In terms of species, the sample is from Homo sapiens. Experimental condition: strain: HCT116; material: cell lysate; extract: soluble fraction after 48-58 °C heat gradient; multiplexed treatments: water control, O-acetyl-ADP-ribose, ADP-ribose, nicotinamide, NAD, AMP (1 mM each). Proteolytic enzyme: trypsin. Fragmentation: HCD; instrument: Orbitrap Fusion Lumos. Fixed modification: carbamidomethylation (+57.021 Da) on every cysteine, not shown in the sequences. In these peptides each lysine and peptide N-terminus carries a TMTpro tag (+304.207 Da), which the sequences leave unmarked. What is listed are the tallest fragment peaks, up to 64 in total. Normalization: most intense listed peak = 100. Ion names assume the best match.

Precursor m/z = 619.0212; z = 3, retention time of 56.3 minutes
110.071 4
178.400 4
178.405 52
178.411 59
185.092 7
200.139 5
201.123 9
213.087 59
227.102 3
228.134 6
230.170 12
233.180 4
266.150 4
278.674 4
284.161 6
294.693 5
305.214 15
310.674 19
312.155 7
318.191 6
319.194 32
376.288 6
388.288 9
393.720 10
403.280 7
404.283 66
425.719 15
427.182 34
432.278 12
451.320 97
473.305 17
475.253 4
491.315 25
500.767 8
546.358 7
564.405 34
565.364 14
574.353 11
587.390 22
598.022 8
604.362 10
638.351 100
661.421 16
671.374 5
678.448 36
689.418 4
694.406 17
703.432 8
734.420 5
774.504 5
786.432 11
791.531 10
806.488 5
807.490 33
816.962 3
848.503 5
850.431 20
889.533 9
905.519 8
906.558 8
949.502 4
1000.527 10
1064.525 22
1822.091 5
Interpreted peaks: 451.320 is y1+ +K, 564.405 is y2+ +L, 678.448 is y3+ +N, 791.531 is y4+ +L, 906.558 is y5+ +D, 404.283 is b1+ +V, 491.315 is b2+ +S, 638.351 is b3+ +M[Oxidation], 850.431 is b5+ +PD, 949.502 is b6+ +V, 1064.525 is b7+ +D, 661.421 is y3-NH3+, 774.504 is y4-NH3+, 889.533 is y5-NH3+, 473.305 is b2-H2O+, 574.353 is b3-CH4SO+, 786.432 is b5-CH4SO+, 1000.527 is b7-CH4SO+, 376.288 is a1+, 185.092 is PD-CO internal, 200.139 is LN-CO internal, 213.087 is PD internal, 228.134 is LN internal, 312.155 is PDV internal, 427.182 is PDVD internal, 305.214 is intact tag
Peptide: VSM[Oxidation]PDVDLNLK - very high
Modifications: oxidation on M3; Chemical formula: C69[13C]14H141N15[15N]4O25S; Calculated monoisotopic mass: 1854.0418 Da; Mass error: -0.0 ppm; Observed mass: 1854.042 Da